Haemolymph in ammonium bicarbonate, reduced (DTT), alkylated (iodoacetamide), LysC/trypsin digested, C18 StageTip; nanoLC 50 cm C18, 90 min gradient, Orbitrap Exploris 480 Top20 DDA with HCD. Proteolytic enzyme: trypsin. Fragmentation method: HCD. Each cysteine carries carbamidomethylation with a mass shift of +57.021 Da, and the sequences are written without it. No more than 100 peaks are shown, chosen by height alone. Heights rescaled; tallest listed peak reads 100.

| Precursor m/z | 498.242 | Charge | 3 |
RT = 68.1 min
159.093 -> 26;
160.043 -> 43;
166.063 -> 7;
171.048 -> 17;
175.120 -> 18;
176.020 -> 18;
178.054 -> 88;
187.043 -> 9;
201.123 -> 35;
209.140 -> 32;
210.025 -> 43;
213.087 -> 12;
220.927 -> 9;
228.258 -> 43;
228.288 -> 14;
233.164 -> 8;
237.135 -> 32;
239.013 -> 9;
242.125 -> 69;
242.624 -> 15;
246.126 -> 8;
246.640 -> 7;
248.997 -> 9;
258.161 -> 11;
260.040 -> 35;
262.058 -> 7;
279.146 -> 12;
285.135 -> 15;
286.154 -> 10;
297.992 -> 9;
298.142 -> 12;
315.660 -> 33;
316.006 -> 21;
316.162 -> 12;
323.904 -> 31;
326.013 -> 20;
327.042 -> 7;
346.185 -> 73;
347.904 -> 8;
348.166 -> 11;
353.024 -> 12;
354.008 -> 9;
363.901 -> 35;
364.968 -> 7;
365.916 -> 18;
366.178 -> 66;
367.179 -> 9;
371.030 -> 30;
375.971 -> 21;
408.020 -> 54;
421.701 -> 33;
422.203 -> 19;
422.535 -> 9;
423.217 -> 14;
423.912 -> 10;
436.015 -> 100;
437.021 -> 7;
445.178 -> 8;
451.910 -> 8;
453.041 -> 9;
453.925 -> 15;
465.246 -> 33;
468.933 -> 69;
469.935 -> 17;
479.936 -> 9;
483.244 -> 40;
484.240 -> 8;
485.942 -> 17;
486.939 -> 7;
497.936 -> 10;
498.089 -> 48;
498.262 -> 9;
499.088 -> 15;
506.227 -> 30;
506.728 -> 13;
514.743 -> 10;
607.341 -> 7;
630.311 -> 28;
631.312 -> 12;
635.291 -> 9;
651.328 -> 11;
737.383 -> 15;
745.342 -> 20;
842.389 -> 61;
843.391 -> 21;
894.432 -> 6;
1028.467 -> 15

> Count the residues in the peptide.
The peptide is 12 residues long.

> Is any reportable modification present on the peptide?
Nope.

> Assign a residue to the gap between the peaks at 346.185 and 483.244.
The residue matching the gap of 137.059 is histidine (H), residue mass 137.059.

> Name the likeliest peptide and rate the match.
1) DIHVWPDFHGNR (99%)

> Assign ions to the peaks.
159.093 (W immonium); 175.120 (y1+); 201.123 (a2+); 242.125 (y4++); 242.624 (y4++ isotope); 315.660 (y5++); 316.162 (y5++ isotope); 346.185 (y3+); 348.166 (b3-H2O+); 366.178 (b3+); 367.179 (b3+ isotope); 421.701 (y7++); 422.203 (y10+++); 422.535 (y10+++ isotope); 423.217 (HVW internal); 465.246 (b4+); 483.244 (y4+); 506.227 (y8-NH3++); 506.728 (y8-NH3++ isotope); 514.743 (y8++); 630.311 (y5+); 631.312 (y5+ isotope); 651.328 (b5+); 745.342 (y6+); 842.389 (y7+); 843.391 (y7+ isotope); 1028.467 (y8+)